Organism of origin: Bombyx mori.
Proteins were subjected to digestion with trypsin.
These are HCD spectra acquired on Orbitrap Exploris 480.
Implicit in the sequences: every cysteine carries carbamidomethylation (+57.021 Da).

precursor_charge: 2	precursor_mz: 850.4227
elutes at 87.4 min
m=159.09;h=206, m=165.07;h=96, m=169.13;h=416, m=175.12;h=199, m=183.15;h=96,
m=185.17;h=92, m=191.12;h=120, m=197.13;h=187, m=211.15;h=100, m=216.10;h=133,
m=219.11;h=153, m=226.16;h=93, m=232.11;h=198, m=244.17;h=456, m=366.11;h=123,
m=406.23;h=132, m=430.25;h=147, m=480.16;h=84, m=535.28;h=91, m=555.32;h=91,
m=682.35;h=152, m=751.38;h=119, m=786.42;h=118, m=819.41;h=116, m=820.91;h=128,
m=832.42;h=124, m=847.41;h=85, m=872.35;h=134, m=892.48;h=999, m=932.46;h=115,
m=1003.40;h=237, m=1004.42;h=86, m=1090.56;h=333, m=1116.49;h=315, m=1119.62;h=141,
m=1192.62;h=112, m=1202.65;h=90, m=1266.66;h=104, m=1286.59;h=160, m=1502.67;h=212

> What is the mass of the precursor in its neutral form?
(m/z − 1.00728) × 2 = 1698.831 Da.

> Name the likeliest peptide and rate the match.
FASQM(ox)NIPLFETSAK - 99%

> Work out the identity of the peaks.
191.12 -> a(2) | 219.11 -> b(2) | 406.23 -> y(4) | 535.28 -> y(5) | 682.35 -> y(6) | 892.48 -> y(8) | 1119.62 -> y(10) | 1202.65 -> y(11)-CH4SO | 1266.66 -> y(11)

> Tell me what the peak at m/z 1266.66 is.
The signal at m/z 1266.66 is annotated y(11): the last 11 residues (MNIPLFETSAK), charge 1+.

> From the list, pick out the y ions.
y4, y5, y6, y8, y10 and y11.

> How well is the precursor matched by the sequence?
The theoretical m/z is 850.4216, which gives an error of +1.3 ppm.

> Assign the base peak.
Ion y(8) is the peak at m/z 892.48: the last 8 residues (PLFETSAK), charge 1+.